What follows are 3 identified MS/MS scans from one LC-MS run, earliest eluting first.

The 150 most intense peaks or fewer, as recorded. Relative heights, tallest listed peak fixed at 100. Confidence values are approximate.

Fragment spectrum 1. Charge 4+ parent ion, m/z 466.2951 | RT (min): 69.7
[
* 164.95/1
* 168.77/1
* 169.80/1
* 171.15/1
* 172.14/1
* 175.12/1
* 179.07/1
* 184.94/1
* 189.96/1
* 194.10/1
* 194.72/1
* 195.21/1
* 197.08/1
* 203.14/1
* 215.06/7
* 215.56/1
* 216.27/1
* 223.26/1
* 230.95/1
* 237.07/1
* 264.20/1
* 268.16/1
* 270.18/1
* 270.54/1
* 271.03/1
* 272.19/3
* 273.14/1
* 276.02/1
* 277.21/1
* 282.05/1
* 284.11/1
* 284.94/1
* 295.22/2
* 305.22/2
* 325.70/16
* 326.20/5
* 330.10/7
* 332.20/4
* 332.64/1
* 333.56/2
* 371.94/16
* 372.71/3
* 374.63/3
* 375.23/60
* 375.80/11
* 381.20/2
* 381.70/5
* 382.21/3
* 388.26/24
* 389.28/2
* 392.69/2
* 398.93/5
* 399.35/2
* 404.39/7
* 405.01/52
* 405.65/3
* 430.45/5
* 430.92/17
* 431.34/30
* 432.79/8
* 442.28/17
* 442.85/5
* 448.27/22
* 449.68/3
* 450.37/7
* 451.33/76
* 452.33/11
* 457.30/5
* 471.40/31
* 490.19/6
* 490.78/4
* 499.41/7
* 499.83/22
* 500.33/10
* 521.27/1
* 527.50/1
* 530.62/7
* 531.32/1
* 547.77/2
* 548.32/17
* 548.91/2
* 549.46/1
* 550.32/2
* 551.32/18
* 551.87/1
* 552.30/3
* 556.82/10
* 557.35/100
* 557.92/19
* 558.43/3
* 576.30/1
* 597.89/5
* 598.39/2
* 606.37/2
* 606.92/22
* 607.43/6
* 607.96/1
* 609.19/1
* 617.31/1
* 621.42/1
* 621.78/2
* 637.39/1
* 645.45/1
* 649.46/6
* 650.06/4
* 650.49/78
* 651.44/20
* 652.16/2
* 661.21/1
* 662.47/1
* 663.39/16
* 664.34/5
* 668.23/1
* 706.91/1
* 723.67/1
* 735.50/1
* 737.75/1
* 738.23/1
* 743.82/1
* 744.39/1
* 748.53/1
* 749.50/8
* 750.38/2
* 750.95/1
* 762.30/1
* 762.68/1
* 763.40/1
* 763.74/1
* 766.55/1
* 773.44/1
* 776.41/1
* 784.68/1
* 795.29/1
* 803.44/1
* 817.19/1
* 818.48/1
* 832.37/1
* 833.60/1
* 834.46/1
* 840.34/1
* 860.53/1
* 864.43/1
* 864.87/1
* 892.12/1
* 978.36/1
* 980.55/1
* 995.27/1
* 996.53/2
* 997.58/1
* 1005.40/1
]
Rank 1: [+304.2071]-VFVVDDK[+304.2071]K[+304.2071]
Assignment confidence: confident, 99%
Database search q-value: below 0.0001; From protein: Branched-chain amino acid ABC transporter, amino acid-binding protein (KY5_1964, A0A291Q5U5)
Assignments:
325.70	b3^2
371.94	y4^3
375.23	b4^2
404.39	b1
405.01	y5^3
432.79	b5^2
442.28	y2^2
451.33	y1
452.33	y1 isotope
499.83	y3^2
548.32	y4-H2O^2
551.32	b2
557.35	y4^2
606.92	y5^2
650.49	b3
651.44	b3 isotope
749.50	b4
750.38	b4 isotope

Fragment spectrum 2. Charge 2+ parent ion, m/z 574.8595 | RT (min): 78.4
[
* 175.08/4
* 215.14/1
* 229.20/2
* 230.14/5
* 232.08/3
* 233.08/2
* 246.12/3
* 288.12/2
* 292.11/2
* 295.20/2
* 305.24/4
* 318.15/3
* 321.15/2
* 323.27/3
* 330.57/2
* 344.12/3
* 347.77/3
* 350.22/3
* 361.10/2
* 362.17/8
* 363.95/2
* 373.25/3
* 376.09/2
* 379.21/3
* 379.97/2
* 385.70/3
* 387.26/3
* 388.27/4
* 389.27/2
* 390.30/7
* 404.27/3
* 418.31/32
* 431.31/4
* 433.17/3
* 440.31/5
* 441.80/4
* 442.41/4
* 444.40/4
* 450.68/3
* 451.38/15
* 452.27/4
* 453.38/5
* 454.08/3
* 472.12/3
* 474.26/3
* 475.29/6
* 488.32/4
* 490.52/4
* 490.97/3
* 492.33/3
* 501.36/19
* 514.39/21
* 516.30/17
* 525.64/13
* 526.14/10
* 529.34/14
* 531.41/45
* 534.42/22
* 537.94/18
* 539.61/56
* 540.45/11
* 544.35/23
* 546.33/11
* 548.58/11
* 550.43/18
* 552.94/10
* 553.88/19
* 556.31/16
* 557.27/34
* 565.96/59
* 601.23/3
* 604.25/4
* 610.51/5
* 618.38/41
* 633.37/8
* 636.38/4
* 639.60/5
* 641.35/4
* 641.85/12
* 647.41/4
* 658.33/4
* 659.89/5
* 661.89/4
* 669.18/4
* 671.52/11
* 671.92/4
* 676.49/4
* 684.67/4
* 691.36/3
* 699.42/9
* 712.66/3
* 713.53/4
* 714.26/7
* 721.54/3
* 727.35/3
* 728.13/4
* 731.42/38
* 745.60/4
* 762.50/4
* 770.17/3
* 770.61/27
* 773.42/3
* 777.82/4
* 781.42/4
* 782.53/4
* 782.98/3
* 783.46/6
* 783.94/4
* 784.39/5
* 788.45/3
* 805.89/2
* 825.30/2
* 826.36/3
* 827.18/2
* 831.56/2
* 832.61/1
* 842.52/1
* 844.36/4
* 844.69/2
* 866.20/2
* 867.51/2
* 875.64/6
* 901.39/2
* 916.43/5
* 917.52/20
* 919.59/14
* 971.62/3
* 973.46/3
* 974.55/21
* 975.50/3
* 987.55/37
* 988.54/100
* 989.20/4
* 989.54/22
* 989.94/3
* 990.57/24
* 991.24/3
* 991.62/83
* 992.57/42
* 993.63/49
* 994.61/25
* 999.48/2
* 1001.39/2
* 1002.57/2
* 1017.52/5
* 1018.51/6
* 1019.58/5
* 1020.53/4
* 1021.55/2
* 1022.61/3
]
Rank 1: [+304.2071]-LLPAAFGR
Assignment confidence: confident, 99%
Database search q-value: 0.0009
Assignments:
175.08	y1
232.08	y2
362.17	y3-NH3
379.21	y3
390.30	a1
418.31	b1
514.39	b2-NH3
531.41	b2
565.96	parent-H2O^2
610.51	b3-H2O
618.38	y6
671.52	a4
699.42	b4
731.42	y7
770.61	b5
917.52	b6
974.55	b7
975.50	b7 isotope

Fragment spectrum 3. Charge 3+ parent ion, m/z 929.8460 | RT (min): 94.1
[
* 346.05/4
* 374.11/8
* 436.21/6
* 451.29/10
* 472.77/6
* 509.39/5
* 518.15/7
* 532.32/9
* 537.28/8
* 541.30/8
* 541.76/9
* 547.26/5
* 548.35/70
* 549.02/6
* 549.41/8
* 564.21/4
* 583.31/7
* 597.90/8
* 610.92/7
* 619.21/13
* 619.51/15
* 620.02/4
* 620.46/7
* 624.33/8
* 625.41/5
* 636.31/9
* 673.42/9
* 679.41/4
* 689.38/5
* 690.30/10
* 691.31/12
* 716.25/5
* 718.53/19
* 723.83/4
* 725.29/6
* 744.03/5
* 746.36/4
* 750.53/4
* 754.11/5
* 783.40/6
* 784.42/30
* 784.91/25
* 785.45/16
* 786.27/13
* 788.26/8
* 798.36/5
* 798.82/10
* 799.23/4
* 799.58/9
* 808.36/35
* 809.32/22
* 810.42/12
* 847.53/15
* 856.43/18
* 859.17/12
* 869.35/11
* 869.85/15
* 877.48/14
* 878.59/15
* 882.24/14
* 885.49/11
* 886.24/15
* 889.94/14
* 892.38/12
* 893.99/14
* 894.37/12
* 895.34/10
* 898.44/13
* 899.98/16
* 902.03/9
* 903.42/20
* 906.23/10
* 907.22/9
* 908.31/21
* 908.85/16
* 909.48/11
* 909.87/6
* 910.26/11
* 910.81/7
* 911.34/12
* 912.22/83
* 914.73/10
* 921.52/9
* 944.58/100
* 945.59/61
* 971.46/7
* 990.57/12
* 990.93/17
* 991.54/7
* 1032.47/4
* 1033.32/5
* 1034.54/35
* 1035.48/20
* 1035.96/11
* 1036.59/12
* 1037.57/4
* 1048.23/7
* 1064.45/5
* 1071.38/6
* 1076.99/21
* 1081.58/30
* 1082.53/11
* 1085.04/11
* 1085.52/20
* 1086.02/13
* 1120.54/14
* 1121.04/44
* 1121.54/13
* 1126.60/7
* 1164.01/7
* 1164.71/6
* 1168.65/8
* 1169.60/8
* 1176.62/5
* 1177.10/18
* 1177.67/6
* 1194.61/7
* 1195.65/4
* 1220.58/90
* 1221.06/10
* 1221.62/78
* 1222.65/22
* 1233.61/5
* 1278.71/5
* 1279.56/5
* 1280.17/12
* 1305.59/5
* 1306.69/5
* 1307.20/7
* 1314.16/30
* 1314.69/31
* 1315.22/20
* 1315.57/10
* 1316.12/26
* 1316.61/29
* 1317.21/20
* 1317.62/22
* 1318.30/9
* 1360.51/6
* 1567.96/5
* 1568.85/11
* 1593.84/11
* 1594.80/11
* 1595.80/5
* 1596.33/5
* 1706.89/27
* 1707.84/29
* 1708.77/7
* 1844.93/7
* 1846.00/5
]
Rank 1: [+304.2071]-MTVGDIIGEPFEIHPEVAPK[+304.2071]
Assignment confidence: confident, 99%
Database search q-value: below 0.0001; From protein: Oligopeptide transport ATP-binding protein OppF (KY5_5215, A0A291QFJ7)
Assignments:
436.21	b1
451.29	y1
472.77	y6^2
537.28	b2
541.30	y7^2
548.35	y2
597.90	y8^2
619.51	y3
636.31	b3
718.53	y4
723.83	b11-H2O^2
784.42	y11^2
808.36	b5
809.32	b5 isotope
847.53	y5
877.48	y13^2
903.42	b6-H2O
921.52	b6
944.58	y6
945.59	y6 isotope
990.57	y15^2
1034.54	b7
1035.96	b16^2
1048.23	y16^2
1076.99	y17^2
1081.58	y7
1082.53	y7 isotope
1085.52	b17^2
1121.04	b18^2
1177.10	y19^2
1177.67	y8-NH3
1194.61	y8
1195.65	y8 isotope
1220.58	b9
1306.69	y9-NH3
1567.96	y11
1593.84	b12
1594.80	b12 isotope
1706.89	b13
1707.84	b13 isotope

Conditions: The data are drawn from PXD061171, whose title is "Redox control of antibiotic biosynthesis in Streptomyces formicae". Biological source: Streptomyces formicae. Sample conditions: material: whole-cell biomass; medium: SFM agar; time: 5 days growth. Proteins were digested with trypsin. Instrument = Orbitrap Eclipse; fragmentation = CID. Fragment tolerance: 0.5 m/z.